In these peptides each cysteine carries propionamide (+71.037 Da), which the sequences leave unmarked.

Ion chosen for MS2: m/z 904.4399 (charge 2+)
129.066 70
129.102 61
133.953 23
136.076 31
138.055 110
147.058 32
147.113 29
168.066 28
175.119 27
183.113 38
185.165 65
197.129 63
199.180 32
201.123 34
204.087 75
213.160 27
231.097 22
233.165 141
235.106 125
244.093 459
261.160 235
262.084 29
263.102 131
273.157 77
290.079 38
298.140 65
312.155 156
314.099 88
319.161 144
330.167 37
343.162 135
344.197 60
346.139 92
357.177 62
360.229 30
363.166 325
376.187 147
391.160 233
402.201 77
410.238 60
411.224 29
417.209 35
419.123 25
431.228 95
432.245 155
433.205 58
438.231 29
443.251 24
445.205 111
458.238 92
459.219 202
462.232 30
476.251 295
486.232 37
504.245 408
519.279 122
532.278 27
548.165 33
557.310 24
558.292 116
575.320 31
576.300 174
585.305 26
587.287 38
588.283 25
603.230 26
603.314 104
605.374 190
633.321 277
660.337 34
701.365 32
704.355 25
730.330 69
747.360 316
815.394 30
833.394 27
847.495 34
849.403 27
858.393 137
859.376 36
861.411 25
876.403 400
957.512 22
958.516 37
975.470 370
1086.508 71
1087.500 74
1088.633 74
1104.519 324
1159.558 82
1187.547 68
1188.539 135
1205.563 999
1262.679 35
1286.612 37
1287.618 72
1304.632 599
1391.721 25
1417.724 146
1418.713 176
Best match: GADFLVTEVENGGSLGS[Formyl]K (good)
Modified residues: formylation on S17
Elemental formula: C77H122N20O30
Calculated mass: 1806.8636 Da
Precursor mass error: +0.9 ppm
Protein: Pyruvate kinase PKM (PKM, P14618)
Residues whose order the peaks leave open: G1-A2, G16-S17
Fragment ions: 1205.56 -> y12+; 1304.63 -> y13+; 244.09 -> b3+; 504.25 -> b5+; 876.40 -> y9+; 975.47 -> y10+; 363.17 -> a4+; 1104.52 -> y11+; 747.36 -> y8+; 476.25 -> a5+; 633.32 -> y7+; 261.16 -> internal-FL; 391.16 -> b4+; 576.30 -> y6+; 312.16 -> internal-VTE-H2O; 432.25 -> y4+; 376.19 -> internal-DFL; 1417.72 -> y14+; 319.16 -> y3+; 233.17 -> internal-FL-CO; 858.39 -> y9-H2O+; 1188.54 -> y12-NH3+; 343.16 -> internal-VEN; 263.10 -> internal-DF; 235.11 -> internal-DF-CO; 519.28 -> y5+; 558.29 -> y6-H2O+; 603.31 -> b6+; 1087.50 -> y11-NH3+; 1287.62 -> y13-NH3+; 1086.51 -> y11-H2O+; 129.07 -> b2+; 730.33 -> y8-NH3+; 1187.55 -> y12-H2O+; 185.17 -> internal-LV-CO; 129.10 -> y1-H2O+; 183.11 -> internal-VT-H2O; 1286.61 -> y13-H2O+; 330.17 -> internal-VTE; 486.23 -> b5-H2O+; 859.38 -> y9-NH3+; 201.12 -> internal-VT; 575.32 -> a6+; 360.23 -> internal-FLV; 815.39 -> b8-H2O+; 147.11 -> y1+; 833.39 -> b8+; 213.16 -> internal-LV; 585.31 -> b6-H2O+; 704.36 -> b7+; 443.25 -> internal-LVTE; 231.10 -> internal-TE

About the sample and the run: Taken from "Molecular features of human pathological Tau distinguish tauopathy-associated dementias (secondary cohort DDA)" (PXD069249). The sample originates from Homo sapiens. The sample: material: brain tissue, Brodmann area 39; extract: sarkosyl-insoluble fraction; clinical group: progressive supranuclear palsy. Protease for the digest: trypsin. Note that the data were acquired on Q Exactive HF with HCD fragmentation.